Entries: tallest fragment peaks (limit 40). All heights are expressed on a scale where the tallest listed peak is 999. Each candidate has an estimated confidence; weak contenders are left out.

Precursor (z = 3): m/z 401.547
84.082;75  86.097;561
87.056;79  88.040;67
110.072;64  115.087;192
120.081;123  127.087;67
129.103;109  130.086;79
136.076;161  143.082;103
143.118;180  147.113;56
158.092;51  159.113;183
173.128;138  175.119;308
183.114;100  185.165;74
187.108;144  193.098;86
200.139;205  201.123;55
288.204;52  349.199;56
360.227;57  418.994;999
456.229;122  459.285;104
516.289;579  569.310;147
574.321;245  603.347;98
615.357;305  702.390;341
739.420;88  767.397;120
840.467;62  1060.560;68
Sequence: AAGYTAVISH(cam)R (0.75)
Peaks accounted for:
- immonium L/I, 86.097
- immonium H, 110.072
- a2, 115.087
- immonium Y, 136.076
- b2, 143.082
- y1-17, 158.092
- y1, 175.119
- y3, 456.229
- y4, 569.310
- y6, 739.420
- y7, 840.467
- y9, 1060.560

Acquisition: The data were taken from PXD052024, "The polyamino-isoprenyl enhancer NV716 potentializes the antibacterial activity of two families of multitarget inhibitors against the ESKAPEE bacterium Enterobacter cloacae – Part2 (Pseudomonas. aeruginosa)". The material is from Pseudomonas aeruginosa BWHPSA046. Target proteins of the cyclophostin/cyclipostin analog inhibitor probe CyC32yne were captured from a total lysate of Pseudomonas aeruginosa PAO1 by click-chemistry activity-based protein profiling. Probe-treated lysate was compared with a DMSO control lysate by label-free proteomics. Experimental condition: strain: PAO1; material: total cell lysate; extract: streptavidin enrichment of desthiobiotin-clicked proteins. The protease here was trypsin. For these measurements the instrument was Q Exactive Plus. Multiply charged fragments may be listed at their singly charged m/z, since the data were charge-deconvoluted.